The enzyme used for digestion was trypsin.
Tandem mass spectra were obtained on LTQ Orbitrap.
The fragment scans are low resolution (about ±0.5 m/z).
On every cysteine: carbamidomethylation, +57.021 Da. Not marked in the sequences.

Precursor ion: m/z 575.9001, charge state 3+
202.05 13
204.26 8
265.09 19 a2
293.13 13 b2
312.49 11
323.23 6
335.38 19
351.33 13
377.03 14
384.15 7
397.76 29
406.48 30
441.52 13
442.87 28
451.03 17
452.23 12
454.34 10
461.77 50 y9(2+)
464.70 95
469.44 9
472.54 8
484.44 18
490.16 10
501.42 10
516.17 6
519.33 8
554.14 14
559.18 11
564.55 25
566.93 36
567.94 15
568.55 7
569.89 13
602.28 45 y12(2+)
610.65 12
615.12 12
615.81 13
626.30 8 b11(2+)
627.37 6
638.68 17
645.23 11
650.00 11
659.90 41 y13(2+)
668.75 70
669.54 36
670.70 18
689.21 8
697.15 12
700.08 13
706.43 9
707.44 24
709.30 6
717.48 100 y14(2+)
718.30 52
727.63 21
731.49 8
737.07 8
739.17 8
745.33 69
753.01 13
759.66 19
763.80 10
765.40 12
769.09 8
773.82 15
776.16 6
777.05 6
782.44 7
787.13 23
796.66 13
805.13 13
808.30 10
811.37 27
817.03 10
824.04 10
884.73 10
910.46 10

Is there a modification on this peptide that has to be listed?
Yes, the peptide has phosphorylation on S7.

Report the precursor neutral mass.
Take the m/z, subtract 1.00728, multiply what remains by 3, and you get 1724.678 Da.

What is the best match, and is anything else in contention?
YEDDGGS[Phospho]PRPPGGADR (very high)